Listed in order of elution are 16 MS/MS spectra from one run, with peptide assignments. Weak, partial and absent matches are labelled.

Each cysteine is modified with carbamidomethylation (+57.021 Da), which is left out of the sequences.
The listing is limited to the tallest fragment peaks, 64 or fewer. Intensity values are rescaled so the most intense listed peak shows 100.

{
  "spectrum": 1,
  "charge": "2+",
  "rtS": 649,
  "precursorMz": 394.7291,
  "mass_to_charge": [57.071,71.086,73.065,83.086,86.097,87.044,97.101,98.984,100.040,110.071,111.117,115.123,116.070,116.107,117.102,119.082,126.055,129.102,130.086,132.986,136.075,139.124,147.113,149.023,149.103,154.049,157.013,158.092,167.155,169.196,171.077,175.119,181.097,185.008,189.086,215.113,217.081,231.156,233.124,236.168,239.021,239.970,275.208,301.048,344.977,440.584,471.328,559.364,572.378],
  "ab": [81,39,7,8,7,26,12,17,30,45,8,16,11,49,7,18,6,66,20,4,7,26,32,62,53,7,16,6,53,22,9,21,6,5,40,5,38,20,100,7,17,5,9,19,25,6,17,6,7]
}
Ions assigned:
mz,ion
129.102,y1-H2O
189.086,a2
217.081,b2
147.113,y1
130.086,y1-NH3
471.328,y4
275.208,y2
236.168,y4++
572.378,y5
Match: SETPVKK
Reliability: 0.40
Precursor neutral mass: 787.444 Da

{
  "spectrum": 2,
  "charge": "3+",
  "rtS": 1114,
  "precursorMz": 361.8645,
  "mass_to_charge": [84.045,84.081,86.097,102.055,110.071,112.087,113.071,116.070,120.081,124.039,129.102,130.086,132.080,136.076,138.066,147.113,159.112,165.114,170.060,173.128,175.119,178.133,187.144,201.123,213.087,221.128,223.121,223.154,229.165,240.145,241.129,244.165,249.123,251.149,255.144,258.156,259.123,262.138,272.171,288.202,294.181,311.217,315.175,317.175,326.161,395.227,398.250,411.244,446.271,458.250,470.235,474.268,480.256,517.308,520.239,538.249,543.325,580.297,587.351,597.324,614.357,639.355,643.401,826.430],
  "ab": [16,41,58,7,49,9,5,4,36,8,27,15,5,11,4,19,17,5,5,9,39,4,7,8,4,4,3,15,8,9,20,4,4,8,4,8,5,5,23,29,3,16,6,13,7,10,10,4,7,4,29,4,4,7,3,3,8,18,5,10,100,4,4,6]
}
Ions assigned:
mz,ion
614.357,y4
175.119,y1
470.235,b4
272.171,y2
241.129,b2-NH3
597.324,y4-NH3
112.087,Imm-R-NH3
240.145,b2-H2O
258.156,b2
826.430,y6
411.244,y3-NH3
255.144,y2-NH3
Match: TRPDWRPR
Reliability: 0.75
Precursor neutral mass: 1082.572 Da

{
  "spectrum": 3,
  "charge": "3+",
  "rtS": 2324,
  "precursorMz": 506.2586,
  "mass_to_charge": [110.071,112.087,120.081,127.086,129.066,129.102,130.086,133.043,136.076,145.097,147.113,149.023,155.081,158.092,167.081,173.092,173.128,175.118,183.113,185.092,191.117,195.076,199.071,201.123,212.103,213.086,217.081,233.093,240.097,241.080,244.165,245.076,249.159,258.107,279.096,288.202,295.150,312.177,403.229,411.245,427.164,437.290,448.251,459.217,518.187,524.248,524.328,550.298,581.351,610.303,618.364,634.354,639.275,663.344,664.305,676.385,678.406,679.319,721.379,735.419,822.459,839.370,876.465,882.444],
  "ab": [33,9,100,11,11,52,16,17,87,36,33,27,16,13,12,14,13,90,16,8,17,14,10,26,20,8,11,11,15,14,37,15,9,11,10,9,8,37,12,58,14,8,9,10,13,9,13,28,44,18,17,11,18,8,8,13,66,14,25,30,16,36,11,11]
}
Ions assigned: nothing assigned
Match: unknown
Precursor neutral mass: 1515.754 Da

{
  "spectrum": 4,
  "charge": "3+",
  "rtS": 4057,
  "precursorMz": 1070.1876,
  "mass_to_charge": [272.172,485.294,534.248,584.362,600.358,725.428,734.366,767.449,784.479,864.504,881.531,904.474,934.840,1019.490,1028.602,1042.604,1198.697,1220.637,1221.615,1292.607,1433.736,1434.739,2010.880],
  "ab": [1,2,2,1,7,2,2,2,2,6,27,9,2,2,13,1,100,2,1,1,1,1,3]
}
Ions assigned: nothing assigned
Match: not identified
Precursor neutral mass: 3207.541 Da

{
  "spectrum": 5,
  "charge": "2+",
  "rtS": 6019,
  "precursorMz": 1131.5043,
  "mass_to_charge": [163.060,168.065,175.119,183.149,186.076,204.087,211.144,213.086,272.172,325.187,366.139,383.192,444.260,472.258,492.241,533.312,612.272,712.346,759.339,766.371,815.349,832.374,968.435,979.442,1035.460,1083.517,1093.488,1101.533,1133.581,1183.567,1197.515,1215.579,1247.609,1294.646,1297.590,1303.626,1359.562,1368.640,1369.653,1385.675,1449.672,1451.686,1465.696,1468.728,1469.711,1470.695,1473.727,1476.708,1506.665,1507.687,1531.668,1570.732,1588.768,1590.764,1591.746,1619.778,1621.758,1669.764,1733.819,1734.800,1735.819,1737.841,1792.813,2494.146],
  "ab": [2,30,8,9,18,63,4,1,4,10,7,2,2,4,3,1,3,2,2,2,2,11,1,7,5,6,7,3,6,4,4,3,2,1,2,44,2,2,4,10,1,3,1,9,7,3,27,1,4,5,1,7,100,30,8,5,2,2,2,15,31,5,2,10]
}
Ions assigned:
mz,ion
1531.668,y13
968.435,y8
213.086,b2
Match: DPINQYNYQSASTFEQDNK
Reliability: 0.50
Precursor neutral mass: 2260.994 Da

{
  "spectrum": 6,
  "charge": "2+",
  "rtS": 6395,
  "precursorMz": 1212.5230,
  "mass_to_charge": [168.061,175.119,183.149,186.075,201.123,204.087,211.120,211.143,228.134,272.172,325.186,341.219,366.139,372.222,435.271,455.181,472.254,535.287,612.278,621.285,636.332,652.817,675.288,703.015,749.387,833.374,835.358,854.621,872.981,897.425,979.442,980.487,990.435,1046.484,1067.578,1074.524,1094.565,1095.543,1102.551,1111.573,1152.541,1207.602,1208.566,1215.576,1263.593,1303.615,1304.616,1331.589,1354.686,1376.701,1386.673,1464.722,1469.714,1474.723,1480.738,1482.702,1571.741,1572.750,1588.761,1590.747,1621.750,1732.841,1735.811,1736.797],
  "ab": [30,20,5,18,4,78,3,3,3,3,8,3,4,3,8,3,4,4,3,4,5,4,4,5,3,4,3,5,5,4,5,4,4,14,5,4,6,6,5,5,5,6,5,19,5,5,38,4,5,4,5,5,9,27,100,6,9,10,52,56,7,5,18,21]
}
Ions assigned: nothing assigned
Match: unknown
Precursor neutral mass: 2423.031 Da

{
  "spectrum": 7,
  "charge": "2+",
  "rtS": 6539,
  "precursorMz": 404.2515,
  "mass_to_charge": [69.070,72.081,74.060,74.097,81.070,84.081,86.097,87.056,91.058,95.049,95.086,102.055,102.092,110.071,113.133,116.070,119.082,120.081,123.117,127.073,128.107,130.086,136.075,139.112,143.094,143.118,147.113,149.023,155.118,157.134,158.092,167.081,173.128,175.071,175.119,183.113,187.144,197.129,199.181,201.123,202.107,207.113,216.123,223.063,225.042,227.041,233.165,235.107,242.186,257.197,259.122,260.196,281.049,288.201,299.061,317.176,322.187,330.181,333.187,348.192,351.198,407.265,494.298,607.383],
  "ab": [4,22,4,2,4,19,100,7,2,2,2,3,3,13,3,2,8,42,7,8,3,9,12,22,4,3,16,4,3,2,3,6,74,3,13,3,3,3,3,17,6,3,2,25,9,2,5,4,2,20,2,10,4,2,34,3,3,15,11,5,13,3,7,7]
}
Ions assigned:
mz,ion
86.097,Imm-L/I
173.128,a2
120.081,Imm-F
84.081,Imm-K-NH3
201.123,b2
147.113,y1
330.181,internal-LSF-H2O
260.196,y2
130.086,y1-NH3
607.383,y5
494.298,y4
348.192,internal-LSF
235.107,internal-SF
207.113,internal-SF-CO
183.113,b2-H2O
407.265,y3
242.186,y2-H2O
Match: SLLSFIK
Reliability: 0.80
Precursor neutral mass: 806.488 Da

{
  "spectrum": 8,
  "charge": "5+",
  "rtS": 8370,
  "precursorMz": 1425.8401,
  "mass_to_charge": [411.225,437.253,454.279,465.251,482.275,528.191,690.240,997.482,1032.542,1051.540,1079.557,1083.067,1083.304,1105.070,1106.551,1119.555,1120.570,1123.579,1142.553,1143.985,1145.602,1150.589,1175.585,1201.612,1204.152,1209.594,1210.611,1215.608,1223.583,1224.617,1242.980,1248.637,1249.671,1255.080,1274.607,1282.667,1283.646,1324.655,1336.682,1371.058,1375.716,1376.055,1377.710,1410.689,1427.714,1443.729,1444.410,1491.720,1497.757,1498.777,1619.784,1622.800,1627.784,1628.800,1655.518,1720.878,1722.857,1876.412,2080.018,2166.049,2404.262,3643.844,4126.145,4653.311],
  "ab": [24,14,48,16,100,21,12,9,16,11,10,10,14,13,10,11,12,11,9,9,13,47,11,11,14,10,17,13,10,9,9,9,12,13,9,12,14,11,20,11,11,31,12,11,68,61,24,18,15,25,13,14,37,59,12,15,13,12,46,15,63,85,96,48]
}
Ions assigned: nothing assigned
Match: no confident match
Precursor neutral mass: 7124.164 Da

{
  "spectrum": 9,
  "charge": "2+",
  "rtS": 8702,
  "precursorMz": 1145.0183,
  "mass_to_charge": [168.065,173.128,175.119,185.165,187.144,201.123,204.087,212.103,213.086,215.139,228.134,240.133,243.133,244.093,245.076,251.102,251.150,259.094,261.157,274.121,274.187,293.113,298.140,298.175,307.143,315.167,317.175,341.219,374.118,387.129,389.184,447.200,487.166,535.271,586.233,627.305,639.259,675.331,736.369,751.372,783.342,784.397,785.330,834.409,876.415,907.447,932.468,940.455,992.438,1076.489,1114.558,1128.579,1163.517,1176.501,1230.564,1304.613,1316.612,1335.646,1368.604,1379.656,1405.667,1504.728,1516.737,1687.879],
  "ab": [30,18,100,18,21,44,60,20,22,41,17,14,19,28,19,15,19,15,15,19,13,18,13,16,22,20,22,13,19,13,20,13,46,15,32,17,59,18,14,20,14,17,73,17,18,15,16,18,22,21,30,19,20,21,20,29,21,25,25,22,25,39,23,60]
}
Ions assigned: nothing assigned
Match: no confident match
Precursor neutral mass: 2288.022 Da

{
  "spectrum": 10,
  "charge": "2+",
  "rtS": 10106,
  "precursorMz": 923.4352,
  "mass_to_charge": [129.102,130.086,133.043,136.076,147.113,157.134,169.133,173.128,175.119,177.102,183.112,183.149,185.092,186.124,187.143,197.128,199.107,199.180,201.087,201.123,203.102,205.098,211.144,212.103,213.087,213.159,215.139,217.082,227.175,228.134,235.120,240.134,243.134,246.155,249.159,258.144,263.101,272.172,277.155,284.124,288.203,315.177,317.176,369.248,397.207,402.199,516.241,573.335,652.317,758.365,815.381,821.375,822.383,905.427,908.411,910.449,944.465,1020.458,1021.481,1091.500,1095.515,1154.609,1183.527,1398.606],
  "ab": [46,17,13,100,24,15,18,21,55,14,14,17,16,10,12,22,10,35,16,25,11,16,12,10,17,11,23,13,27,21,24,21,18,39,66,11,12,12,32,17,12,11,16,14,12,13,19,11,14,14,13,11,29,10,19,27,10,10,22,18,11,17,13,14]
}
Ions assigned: nothing assigned
Match: unidentified
Precursor neutral mass: 1844.856 Da

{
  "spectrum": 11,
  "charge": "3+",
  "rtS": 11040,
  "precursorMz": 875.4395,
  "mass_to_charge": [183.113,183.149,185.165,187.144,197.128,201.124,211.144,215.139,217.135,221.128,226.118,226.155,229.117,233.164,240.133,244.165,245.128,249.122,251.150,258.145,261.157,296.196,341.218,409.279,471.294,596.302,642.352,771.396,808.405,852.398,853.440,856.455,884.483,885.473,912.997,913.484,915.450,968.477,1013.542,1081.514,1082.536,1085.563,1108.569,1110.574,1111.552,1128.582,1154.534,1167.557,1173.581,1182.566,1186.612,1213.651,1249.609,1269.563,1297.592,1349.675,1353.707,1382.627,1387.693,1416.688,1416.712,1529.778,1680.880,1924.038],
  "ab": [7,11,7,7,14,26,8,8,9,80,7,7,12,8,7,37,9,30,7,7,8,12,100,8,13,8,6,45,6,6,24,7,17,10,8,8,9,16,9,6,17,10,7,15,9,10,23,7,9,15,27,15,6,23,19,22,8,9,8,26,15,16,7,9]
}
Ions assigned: nothing assigned
Match: unknown
Precursor neutral mass: 2623.297 Da

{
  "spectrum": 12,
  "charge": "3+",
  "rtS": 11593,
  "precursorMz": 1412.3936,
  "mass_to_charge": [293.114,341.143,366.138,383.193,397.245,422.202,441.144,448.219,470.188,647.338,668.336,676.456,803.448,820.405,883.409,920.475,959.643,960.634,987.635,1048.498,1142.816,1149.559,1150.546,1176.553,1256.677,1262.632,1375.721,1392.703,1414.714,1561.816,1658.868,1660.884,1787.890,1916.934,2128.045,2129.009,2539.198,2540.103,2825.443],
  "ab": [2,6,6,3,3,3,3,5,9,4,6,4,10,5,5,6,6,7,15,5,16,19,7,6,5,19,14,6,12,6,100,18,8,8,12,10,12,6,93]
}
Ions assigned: nothing assigned
Match: no confident match
Precursor neutral mass: 4234.159 Da

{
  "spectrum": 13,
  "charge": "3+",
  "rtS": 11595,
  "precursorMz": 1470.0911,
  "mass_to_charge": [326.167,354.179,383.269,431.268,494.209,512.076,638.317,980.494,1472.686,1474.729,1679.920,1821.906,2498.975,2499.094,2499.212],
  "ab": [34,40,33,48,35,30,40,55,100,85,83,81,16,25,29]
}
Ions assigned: nothing assigned
Match: not identified
Precursor neutral mass: 4407.251 Da

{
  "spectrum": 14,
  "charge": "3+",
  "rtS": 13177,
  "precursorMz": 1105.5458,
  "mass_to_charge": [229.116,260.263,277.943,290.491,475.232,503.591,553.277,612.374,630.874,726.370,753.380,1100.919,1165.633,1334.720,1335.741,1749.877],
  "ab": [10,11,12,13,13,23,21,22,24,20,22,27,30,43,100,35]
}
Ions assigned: nothing assigned
Match: not identified
Precursor neutral mass: 3313.616 Da

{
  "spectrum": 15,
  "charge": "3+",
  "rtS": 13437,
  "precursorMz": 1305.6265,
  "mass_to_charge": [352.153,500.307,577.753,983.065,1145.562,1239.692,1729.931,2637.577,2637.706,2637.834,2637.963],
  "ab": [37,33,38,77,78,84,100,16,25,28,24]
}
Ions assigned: nothing assigned
Match: no confident match
Precursor neutral mass: 3913.858 Da

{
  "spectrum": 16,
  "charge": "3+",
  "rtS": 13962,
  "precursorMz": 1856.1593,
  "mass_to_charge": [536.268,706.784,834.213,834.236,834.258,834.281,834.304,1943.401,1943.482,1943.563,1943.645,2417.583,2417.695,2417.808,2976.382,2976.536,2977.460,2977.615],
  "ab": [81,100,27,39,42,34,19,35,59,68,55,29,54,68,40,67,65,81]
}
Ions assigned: nothing assigned
Match: unassigned
Precursor neutral mass: 5565.456 Da

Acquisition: The sample analysed here came from Schistosoma mansoni. Peptides were produced with trypsin as the protease.